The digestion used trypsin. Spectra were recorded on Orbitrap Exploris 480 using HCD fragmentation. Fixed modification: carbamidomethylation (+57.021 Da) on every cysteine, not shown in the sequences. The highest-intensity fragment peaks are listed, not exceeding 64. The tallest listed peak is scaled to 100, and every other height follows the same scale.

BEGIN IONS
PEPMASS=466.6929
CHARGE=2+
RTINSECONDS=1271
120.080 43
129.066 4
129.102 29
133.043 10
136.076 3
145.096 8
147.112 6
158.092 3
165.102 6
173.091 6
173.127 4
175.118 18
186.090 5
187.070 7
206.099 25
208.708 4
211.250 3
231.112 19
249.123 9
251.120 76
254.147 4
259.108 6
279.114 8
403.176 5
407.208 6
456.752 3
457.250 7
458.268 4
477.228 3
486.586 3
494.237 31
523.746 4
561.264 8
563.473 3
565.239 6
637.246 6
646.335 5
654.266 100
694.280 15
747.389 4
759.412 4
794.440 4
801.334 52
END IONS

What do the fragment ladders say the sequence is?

With a charge of 2+, the precursor at m/z 466.6929 amounts to 931.371 Da as a neutral molecule.

y series, C-terminal end first, starting from the mass of water plus a proton (19.018):
y1 175.118: +156.100 = R
y3 407.208: +232.090 = maybe M + T; order not shown
y4 494.237: +87.029 = S
y5 654.266: +160.029 = C(+57.02)
y6 801.334: +147.068 = F
From the last y ion to the intact peptide (MH+): 131.04 = M

From these steps alone: MFCS[gap 232.090]R.

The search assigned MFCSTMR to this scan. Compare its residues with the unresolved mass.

232.090 Da is TM, whose residues add up to 232.088.
Peptide mass: 931.371 Da (calculated).

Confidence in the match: secure, 99%
Ions assigned:
120.08: imm. F
133.04: imm. C(cam)
158.09: y1-NH3+
175.12: y1+
251.12: a2+
279.11: b2+
407.21: y3+
494.24: y4+
637.25: y5-NH3+
654.27: y5+
801.33: y6+